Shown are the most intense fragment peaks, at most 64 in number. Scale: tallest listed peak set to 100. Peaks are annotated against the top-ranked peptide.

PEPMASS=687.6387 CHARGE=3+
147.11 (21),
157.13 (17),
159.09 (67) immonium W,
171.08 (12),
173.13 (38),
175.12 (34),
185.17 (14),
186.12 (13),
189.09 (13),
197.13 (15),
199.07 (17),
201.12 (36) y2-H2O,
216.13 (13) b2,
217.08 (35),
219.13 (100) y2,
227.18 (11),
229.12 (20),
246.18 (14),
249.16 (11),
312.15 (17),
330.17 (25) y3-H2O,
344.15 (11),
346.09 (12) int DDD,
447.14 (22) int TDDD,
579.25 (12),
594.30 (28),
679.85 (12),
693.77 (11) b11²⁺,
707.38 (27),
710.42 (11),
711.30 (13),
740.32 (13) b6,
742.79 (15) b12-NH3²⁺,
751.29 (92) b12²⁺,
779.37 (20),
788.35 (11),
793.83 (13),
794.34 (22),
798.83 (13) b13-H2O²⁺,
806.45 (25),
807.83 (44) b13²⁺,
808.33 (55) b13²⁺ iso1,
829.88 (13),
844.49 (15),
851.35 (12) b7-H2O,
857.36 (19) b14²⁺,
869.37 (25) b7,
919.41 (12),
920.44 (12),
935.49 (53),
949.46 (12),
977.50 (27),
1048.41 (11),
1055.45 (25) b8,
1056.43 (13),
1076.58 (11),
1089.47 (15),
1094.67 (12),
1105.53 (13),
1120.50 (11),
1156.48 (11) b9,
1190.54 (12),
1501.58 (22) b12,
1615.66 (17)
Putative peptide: SKHEEEEWTDDDLVESL 99%
Calculated monoisotopic mass: 2059.8858 Da; Precursor error: +4.1 ppm; Bonds covered: 10 of 16; From protein: Cyclin-H (CCNH, P51946); Protein's organism: Homo sapiens; Observed mass: 2059.894 Da; Order not fixed by the main ion series: S1-K2, H3-E6, S16-L17

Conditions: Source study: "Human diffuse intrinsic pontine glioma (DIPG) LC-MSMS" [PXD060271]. Organism of origin: Homo sapiens. The study examines how H3.3K27M oncohistones drive CREB5/ID1 expression to sustain stem-like states in diffuse intrinsic pontine glioma (DIPG) cells, and how CREB5 works with the chromatin remodeler BRG1. This dataset is an anti-Flag immunoprecipitation mass spectrometry experiment in DIPG cells, comparing a Flag-tagged bait with an empty vector control. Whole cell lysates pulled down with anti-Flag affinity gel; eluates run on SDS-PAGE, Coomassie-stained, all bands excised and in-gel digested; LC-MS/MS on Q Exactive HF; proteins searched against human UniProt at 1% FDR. Digest: trypsin. Spectra were acquired by HCD fragmentation; the instrument was Q Exactive HF.